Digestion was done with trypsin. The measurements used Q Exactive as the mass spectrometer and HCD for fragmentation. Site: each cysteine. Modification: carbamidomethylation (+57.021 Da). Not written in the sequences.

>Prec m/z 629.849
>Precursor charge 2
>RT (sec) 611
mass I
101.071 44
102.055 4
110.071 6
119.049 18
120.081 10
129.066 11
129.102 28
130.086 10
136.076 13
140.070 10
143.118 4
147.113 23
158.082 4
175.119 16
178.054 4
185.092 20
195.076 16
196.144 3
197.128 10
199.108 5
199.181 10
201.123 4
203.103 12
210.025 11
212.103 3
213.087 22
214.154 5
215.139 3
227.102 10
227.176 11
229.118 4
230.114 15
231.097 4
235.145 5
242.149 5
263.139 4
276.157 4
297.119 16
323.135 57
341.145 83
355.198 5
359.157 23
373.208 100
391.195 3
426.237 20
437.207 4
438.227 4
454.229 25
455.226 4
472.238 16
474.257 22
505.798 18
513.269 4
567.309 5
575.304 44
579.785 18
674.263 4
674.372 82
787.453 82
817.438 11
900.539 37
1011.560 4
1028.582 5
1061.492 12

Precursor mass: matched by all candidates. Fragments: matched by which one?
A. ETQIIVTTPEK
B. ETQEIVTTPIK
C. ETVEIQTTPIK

Candidate A: ETQIIVTTPEK.

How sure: high
Annotated peaks: {"imm Q": 101.071, "a1": 102.055, "y1-H2O": 129.102, "y1-NH3": 130.086, "y1": 147.113, "int TP": 199.108, "int II-CO": 199.181, "int VT": 201.123, "a2": 203.103, "int TQ-H2O": 212.103, "b2-H2O": 213.087, "int QI-CO": 214.154, "int PE": 227.102, "int II": 227.176, "int TQ": 230.114, "b2": 231.097, "int QI": 242.149, "y2": 276.157, "b3-H2O": 341.145, "y3-H2O": 355.198, "b3": 359.157, "y3": 373.208, "b4-H2O": 454.229, "b4": 472.238, "y4": 474.257, "y9-H2O^2": 505.798, "b5-H2O": 567.309, "y5": 575.304, "y6": 674.372, "y7": 787.453, "y8": 900.539}